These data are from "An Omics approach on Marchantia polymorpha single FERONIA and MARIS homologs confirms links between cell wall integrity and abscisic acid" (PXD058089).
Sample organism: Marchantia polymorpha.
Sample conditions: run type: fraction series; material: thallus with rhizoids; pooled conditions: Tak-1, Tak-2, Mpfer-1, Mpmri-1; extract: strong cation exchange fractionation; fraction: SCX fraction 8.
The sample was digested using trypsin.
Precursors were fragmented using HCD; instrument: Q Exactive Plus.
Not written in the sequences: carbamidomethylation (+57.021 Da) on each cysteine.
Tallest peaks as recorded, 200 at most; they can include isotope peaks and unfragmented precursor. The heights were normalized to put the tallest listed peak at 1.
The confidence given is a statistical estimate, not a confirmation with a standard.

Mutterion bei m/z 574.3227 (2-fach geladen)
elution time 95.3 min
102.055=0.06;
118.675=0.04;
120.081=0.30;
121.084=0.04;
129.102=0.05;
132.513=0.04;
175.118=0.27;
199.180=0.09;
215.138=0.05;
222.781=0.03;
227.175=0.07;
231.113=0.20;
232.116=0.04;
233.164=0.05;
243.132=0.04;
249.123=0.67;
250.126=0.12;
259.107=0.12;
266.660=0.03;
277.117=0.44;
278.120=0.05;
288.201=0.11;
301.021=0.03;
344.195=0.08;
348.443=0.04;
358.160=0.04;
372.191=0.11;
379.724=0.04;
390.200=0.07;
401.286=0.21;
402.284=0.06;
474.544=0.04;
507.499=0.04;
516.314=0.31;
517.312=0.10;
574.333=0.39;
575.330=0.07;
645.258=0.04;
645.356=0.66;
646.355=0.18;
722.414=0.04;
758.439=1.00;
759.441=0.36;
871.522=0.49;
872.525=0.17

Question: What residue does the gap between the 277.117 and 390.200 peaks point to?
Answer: They sit 113.083 apart, and that matches leucine or isoleucine (L/I) (residue mass 113.084).

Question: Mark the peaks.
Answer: 102.055 [a1]; 120.081 [F immonium]; 121.084 [F immonium 13C]; 175.118 [y1]; 199.180 [int(IL-CO)]; 215.138 [int(LE-CO)]; 227.175 [int(IL)]; 243.132 [int(LE)]; 249.123 [a2]; 250.126 [a2 13C]; 259.107 [b2-H2O]; 277.117 [b2]; 278.120 [b2 13C]; 288.201 [y2]; 358.160 [int(LED)]; 372.191 [b3-H2O]; 379.724 [y6 2+]; 390.200 [b3]; 401.286 [y3]; 516.314 [y4]; 517.312 [y4 13C]; 645.356 [y5]; 646.355 [y5 13C]; 758.439 [y6]; 759.441 [y6 13C]; 871.522 [y7]; 872.525 [y7 13C]

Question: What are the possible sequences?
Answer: EFILEDLLR
Posterior probability: 99%

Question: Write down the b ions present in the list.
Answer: b2 and b3.

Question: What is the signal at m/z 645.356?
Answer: m/z 645.356 = y5; the last 5 residues (EDLLR), charge 1+.

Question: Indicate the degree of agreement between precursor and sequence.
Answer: By calculation the m/z is 574.3215, which means an error of +2.1 ppm.